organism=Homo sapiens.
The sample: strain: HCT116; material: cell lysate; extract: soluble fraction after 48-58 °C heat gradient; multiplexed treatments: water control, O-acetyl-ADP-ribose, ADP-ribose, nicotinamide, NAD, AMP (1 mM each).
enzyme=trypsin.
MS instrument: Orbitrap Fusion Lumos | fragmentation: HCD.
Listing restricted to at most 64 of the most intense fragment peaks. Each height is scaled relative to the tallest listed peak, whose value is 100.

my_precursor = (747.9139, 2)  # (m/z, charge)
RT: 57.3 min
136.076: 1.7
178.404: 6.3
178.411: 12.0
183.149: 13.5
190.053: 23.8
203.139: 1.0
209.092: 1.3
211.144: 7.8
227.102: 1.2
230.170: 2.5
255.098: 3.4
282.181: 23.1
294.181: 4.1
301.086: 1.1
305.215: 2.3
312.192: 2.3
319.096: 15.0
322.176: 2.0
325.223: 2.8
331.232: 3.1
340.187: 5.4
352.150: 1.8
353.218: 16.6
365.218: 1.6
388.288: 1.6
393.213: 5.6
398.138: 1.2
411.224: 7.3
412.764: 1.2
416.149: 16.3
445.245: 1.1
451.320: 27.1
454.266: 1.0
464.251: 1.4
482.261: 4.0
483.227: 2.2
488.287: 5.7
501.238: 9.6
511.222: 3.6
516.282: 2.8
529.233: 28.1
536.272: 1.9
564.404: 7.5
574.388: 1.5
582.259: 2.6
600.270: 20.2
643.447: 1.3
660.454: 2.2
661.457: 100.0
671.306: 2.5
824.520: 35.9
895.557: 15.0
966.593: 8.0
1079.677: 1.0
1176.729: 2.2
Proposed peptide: [Acetyl]-M[Oxidation]EPLAAYPLK[TMTpro]
How sure: 99%
Mods: acetylation on the N-terminus, oxidation on M1 and a TMTpro tag on K10 | Formula: C63[13C]7H112N12[15N]2O19S | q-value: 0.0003 | Precursor neutral mass: 1493.813 Da | Order taken from the database: none
Annotation: Y immonium (136.076) | internal PL-CO (183.149) | b1 (190.053) | internal EP-H2O (209.092) | internal PL (211.144) | internal EP (227.102) | b2-CH4SO (255.098) | internal PLA (282.181) | b2-H2O (301.086) | cleaved tag (305.215) | b2 (319.096) | internal EPL-H2O (322.176) | internal EPL (340.187) | b3-CH4SO (352.150) | internal PLAA (353.218) | b3-H2O (398.138) | internal EPLA (411.224) | b3 (416.149) | internal AYPL (445.245) | y1 (451.320) | a4 (501.238) | b4-H2O (511.222) | internal PLAAY (516.282) | b4 (529.233) | b5-CH4SO (536.272) | y2 (564.404) | b5-H2O (582.259) | b5 (600.270) | y3-H2O (643.447) | y3 (661.457) | b6 (671.306) | y4 (824.520) | y5 (895.557) | y6 (966.593) | y7 (1079.677) | y8 (1176.729)